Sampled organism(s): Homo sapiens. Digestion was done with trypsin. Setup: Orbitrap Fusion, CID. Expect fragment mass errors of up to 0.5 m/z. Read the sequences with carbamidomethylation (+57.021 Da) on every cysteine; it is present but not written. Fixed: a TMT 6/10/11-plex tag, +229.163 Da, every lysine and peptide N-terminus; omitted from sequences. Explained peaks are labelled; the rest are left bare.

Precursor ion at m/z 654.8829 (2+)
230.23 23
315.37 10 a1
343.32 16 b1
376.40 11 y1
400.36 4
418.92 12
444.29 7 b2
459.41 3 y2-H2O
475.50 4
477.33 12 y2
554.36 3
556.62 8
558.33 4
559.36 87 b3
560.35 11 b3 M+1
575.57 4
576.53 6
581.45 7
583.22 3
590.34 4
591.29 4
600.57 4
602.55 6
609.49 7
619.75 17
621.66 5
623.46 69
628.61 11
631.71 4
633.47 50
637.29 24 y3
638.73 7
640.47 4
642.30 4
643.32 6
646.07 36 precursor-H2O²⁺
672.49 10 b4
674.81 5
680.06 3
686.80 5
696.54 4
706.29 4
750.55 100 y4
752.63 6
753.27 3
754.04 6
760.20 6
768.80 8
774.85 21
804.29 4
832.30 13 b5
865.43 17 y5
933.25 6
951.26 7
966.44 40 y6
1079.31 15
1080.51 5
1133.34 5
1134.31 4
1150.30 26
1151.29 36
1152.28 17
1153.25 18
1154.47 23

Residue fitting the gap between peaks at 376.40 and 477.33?
Observed 100.93, residue mass 101.05, matched to threonine (T).

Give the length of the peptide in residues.
Length: 7 residues.

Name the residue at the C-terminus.
Residue: lysine (K).

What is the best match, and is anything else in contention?
LTDLCTK - 0.99